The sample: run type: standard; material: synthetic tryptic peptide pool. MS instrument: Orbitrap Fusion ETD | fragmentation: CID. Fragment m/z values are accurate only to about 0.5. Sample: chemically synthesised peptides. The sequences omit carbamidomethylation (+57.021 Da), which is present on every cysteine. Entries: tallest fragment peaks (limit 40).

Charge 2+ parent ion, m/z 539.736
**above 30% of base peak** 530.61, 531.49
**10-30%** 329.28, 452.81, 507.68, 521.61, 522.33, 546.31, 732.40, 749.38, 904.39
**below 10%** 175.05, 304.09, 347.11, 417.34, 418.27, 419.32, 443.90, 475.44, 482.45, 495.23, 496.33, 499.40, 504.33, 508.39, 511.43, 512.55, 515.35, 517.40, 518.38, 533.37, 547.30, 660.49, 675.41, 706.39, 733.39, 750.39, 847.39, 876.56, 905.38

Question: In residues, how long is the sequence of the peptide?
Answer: The peptide is 10 residues long.

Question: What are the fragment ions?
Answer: y2 +ER 304.09; y3 +L 417.34; y4 +E 546.31; y5 +E 675.41; y6 +G 732.40; y7 +D 847.39; y8(2+) +G 452.81; y9(2+) +S 496.33; b4 347.11; b6 +GE 533.37; y5-H2O(2+) or b4-H2O 329.28; y8 or b9 904.39; p-H2O(2+) 530.61; y4 M+1 547.30; y6 M+1 733.39

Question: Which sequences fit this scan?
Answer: SSGDGEELER [99%]

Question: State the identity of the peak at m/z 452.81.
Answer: The signal at m/z 452.81 is annotated y8(2+): the last 8 residues (GDGEELER), charge 2+.

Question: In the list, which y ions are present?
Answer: y2, y3, y4, y5, y6, y7, y8 and y9.

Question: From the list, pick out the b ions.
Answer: b4 and b6.